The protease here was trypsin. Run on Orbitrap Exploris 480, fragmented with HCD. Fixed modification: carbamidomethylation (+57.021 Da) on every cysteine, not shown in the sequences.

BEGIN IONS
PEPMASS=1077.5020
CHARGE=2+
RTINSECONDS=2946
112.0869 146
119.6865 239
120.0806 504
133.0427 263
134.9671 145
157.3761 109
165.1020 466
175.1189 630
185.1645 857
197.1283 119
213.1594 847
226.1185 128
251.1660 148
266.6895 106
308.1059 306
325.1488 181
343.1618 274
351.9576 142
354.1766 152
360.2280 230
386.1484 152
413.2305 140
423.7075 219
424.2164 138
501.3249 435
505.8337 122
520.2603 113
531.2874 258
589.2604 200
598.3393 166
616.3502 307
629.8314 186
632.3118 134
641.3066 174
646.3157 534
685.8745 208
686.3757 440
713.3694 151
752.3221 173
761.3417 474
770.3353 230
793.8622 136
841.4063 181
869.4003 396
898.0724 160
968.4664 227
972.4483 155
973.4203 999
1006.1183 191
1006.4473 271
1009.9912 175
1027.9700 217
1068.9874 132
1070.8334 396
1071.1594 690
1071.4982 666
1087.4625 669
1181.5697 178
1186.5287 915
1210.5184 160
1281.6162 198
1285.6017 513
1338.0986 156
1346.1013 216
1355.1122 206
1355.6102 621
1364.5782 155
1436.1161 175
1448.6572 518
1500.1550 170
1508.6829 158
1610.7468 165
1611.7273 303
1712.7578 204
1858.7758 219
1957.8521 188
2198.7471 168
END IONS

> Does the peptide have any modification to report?
Yep: deamidation on N14 and deamidation on N15.

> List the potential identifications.
VPSGTTYYVVNPDN[Deamidated]N[Deamidated]ENLR (prob. 0.98)

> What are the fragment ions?
112.0869 R-17 immonium
175.1189 y1
197.1283 b2
343.1618 int(PSGT)
424.2164 b5-18
531.2874 y4
646.3157 y5
761.3417 y6
841.4063 a8
869.4003 b8
968.4664 b9
973.4203 y8
1027.9700 y18^2+
1068.9874 parent-17^2+
1087.4625 y9
1181.5697 b11
1186.5287 y10
1285.6017 y11
1448.6572 y12
1508.6829 b14
1611.7273 y13
1712.7578 y14
1957.8521 y17

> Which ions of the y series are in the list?
y1, y4, y5, y6, y8, y9, y10, y11, y12, y13, y14, y17 and y18.

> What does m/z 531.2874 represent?
m/z 531.2874 represents y4, namely the last 4 residues (ENLR), charge 1+.

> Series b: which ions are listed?
b2, b8, b9, b11 and b14.

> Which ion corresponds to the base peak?
The peak at m/z 973.4203 belongs to y8, i.e. the last 8 residues (PDNNENLR), charge 1+.